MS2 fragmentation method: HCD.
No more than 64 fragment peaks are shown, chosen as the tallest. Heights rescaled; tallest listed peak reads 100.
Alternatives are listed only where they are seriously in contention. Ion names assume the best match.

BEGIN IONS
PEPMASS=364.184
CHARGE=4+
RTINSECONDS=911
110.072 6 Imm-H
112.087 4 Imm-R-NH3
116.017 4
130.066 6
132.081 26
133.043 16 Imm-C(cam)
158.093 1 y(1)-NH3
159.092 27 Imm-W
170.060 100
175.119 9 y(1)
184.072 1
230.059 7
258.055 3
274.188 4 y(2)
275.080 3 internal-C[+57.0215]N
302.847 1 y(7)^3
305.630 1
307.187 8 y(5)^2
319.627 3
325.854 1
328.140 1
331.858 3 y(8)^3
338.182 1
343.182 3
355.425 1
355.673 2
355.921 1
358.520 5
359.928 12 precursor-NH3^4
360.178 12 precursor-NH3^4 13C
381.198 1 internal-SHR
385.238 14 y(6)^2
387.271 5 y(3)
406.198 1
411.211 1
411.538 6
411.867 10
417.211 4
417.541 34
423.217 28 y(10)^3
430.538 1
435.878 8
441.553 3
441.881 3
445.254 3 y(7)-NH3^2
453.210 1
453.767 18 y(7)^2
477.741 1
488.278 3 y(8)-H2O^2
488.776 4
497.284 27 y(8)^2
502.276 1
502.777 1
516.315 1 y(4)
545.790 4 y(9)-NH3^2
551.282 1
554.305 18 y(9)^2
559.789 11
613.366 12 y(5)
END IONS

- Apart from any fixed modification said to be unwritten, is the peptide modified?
  Yes, specifically carbamidomethylation on C2.

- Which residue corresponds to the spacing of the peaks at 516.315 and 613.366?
  The separation is 97.051, consistent with proline (P) at residue mass 97.053.

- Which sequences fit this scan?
  WC[+57.0215]NSHRPELVR
Estimated probability: 99%